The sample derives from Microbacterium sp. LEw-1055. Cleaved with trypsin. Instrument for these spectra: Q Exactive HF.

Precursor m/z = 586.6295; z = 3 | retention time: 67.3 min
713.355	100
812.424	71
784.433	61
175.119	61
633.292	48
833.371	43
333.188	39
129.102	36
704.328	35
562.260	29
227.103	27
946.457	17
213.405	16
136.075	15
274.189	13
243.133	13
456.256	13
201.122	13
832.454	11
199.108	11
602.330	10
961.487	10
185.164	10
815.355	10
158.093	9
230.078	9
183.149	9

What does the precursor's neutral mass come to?
It is 1756.867 Da, since (m/z − 1.00728) × 3 gives that value.

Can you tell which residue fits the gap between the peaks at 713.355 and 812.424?
Spacing 99.069 -> valine (V), residue mass 99.068.

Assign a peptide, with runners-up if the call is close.
  RGLEEQVIEAANDASR (0.99)

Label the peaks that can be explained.
158.093 (y1-17) | 175.119 (y1) | 230.078 (internal ND) | 243.133 (internal LE) | 333.188 (y3) | 456.256 (b4) | 562.260 (y5) | 633.292 (y6) | 704.328 (y7) | 713.355 (b6) | 784.433 (a7) | 812.424 (b7) | 815.355 (y8-18) | 833.371 (y8) | 946.457 (y9)